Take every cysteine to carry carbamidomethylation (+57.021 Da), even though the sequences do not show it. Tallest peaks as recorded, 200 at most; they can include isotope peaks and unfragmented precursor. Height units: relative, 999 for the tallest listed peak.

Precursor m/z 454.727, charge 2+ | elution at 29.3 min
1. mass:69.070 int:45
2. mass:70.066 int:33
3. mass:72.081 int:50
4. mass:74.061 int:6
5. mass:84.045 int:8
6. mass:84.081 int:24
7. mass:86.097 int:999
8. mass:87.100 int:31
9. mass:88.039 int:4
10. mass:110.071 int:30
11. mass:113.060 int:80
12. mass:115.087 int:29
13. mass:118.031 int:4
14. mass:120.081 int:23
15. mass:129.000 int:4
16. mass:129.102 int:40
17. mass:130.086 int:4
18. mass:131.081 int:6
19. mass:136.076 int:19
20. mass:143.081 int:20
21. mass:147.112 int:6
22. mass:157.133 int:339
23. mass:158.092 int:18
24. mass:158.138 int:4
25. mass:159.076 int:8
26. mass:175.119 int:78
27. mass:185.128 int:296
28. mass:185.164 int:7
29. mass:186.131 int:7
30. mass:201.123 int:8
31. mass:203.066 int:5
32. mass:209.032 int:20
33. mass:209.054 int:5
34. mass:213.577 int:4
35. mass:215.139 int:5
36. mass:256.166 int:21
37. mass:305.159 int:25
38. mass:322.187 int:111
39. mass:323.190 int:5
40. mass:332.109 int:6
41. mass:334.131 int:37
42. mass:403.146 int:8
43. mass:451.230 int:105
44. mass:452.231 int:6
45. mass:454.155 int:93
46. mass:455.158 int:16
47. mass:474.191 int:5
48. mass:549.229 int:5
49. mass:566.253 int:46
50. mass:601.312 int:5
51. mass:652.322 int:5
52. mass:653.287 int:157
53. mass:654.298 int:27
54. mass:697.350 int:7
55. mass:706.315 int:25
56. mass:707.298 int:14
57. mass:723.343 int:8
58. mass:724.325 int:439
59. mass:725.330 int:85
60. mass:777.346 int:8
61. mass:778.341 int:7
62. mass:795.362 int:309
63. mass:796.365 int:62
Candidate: IAASDEFR [0.99]
Theoretical neutral mass: 907.4399 Da | Bonds covered: 7 of 7 | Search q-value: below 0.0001 | Taxon: Amycolatopsis mediterranei | Precursor neutral mass: 907.439 Da | Order taken from the database: none
Fragment assignments: y1 = 175.119; y2 = 322.187; y3 = 451.230; y4 = 566.253; y5 = 653.287; y6 = 724.325; y7 = 795.362; b2 = 185.128; b3 = 256.166; y1-NH3 = 158.092; y2-NH3 = 305.159; y4-NH3 = 549.229; y6-H2O = 706.315; y6-NH3 = 707.298; y7-H2O = 777.346; a2 = 157.133; int(AA-CO) = 115.087; int(AS-CO) = 131.081; int(AA) = 143.081; int(AS) = 159.076; int(SD) = 203.066; int(SDE) = 332.109; int(ASDE) = 403.146; imm E-H2O = 84.045; imm L/I = 86.097; imm D = 88.039; imm F = 120.081; imm L/I M+1 = 87.100; a2 M+1 = 158.138; b2 M+1 = 186.131; y2 M+1 = 323.190; y3 M+1 = 452.231; y6 M+1 = 725.330; y7 M+1 = 796.365

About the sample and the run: The analysed material came from Amycolatopsis mediterranei S699. Conditions of this sample: material: cells. The proteins were cleaved with trypsin. The instrument in this experiment was Q Exactive.